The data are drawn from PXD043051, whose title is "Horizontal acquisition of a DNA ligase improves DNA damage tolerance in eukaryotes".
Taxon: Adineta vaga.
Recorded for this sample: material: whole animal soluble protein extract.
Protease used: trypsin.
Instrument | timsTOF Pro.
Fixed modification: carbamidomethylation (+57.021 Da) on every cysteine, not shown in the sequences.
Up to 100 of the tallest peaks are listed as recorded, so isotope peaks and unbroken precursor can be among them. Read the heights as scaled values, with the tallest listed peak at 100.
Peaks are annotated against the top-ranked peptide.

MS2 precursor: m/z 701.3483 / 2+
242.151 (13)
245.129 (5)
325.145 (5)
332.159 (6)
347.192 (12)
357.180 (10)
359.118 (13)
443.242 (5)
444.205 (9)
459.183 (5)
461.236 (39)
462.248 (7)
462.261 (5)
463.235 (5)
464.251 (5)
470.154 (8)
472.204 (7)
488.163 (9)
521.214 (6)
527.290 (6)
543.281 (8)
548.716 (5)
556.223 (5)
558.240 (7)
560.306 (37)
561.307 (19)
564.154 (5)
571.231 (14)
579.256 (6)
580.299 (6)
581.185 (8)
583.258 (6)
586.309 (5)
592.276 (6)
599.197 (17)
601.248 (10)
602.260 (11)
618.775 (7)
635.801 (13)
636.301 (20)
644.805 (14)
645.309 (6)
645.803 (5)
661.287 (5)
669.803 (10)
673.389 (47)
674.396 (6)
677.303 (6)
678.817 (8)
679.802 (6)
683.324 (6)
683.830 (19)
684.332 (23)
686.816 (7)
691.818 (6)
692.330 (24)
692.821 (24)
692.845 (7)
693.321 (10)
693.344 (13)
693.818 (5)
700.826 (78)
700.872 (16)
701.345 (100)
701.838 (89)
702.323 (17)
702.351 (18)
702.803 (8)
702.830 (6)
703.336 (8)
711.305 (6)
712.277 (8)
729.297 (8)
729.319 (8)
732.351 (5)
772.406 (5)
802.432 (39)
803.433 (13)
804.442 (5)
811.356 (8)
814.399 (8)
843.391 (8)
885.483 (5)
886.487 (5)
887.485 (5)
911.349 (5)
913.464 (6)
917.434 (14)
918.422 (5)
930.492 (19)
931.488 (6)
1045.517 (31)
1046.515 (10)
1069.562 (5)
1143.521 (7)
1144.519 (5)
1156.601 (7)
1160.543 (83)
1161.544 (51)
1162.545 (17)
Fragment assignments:
242.151: b2+
347.192: y3+
357.180: b3+
359.118: internal-QDD
444.205: y4-NH3+
461.236: y4+
472.204: b4+
488.163: internal-DDQE
543.281: y5-NH3+
560.306: y5+
561.307: y5+ iso1
635.801: y11-H2O++
636.301: y11-H2O++ iso1
644.805: y11++
645.309: y11++ iso1
673.389: y6+
674.396: y6+ iso1
701.345: precursor++
712.277: b6-NH3+
802.432: y7+
803.433: y7+ iso1
804.442: y7+ iso2
913.464: y8-NH3+
930.492: y8+
931.488: y8+ iso1
1045.517: y9+
1046.515: y9+ iso1
1143.521: y10-NH3+
1144.519: y10-NH3+ iso1
1160.543: y10+
1161.544: y10+ iso1
1162.545: y10+ iso2
Possible identities:
1. LQDDQELVNAEK (very high)
Chemical formula: C58H96N16O24 | Precursor error: +2.6 ppm | Matched intensity: 49% | Cleavages seen: 9 of 11 | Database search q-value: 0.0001 | Neutral mass: 1400.682 Da | Residues whose order the peaks leave open: A10-K12